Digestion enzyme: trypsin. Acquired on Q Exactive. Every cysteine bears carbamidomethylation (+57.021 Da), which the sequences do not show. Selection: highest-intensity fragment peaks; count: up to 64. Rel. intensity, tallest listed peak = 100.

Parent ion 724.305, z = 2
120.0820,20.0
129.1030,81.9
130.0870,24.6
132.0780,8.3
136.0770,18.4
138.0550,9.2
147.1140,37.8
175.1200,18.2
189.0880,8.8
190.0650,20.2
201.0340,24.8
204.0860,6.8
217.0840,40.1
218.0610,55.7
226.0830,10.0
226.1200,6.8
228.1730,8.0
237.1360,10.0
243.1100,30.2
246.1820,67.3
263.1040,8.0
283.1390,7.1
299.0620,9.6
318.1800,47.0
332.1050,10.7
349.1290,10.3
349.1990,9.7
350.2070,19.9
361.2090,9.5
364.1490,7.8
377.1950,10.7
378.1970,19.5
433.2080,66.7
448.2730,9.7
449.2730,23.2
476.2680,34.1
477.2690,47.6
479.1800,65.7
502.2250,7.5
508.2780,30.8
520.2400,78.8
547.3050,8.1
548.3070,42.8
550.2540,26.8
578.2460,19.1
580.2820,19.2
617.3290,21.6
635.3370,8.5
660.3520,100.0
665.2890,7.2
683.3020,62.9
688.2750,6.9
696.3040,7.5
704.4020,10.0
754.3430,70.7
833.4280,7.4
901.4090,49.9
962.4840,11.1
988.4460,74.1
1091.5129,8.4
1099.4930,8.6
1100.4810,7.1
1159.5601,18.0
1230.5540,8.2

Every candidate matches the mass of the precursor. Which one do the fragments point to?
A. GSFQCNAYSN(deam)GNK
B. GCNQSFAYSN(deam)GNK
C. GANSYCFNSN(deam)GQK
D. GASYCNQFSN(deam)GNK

GCNQSFAYSN(deam)GNK, candidate B. How many b and y ions match? 6 for A, 11 for B, 2 for C and 4 for D.

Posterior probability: 0.98
Ions assigned:
| m/z | ion |
|---|---|
| 120.08 | imm F |
| 129.10 | y(1)-H2O |
| 130.09 | y(1)-NH3 |
| 136.08 | imm Y |
| 147.11 | y(1) |
| 190.07 | a(2) |
| 218.06 | b(2) |
| 243.11 | int. NQ |
| 318.18 | y(3) |
| 332.11 | b(3) |
| 433.21 | y(4) |
| 502.23 | y(5)-H2O |
| 520.24 | y(5) |
| 665.29 | y(6)-H2O |
| 683.30 | y(6) |
| 754.34 | y(7) |
| 901.41 | y(8) |
| 988.45 | y(9) |
| 1230.55 | y(11) |